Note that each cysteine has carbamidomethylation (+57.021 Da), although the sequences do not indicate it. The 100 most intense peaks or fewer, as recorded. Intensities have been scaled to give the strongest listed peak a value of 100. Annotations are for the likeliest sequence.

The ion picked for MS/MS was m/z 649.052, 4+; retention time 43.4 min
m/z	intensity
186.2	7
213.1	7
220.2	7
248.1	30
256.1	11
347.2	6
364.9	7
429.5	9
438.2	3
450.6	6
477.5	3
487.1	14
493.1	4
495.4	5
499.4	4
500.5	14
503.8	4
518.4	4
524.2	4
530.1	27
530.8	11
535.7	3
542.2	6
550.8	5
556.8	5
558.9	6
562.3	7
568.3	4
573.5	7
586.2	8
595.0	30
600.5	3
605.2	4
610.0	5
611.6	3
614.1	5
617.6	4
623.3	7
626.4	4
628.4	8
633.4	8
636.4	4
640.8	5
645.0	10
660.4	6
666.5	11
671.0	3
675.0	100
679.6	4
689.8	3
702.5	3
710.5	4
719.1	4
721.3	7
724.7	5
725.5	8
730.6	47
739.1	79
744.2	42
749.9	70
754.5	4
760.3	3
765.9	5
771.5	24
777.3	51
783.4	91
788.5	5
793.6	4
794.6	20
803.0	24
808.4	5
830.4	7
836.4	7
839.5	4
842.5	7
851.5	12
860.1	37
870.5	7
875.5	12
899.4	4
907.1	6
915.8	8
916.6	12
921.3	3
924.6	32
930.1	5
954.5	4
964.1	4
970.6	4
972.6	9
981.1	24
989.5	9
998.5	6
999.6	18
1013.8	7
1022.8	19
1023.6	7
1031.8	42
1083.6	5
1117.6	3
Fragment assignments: 972.6 y7, 595.0 y9++, 675.0 y10++, 739.1 y11++, 803.0 y12++, 860.1 y13++, 924.6 y14++, 1031.8 y16++, 749.9 y18+++, 248.1 b2, 347.2 b3, 633.4 b6, 875.5 b8, 989.5 b9, 1117.6 b10, 839.5 y6-H2O, 954.5 y7-H2O, 429.5 y6++ or b8-H2O++, 487.1 y7++ or y11-H2O+++, 981.1 y15++ or b17-H2O++
Peptide call: SCVGKTIENQQCESDELRHFR
Assignment confidence: 0.99
Modified residues: only the fixed ones
Molecular formula: C105H169N35O38S2
Calculated mass: 2592.1809 Da
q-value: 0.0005
Protein match: Complement component C7 (C7, A0ABM5FU20)
Protein's organism: Pogona vitticeps
Observed mass: 2592.179 Da
Order taken from the database: S1-C2, G4-K5, E13-S14, D15-R21

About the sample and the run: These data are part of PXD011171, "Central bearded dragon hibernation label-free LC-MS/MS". Species of origin: Pogona vitticeps. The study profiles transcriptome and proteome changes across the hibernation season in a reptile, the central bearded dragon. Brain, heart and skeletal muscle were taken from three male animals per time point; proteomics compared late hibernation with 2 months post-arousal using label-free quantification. Proteins were digested with trypsin. Spectra from Orbitrap Fusion Lumos. Fragment masses are of low resolution, good to about 0.5 m/z.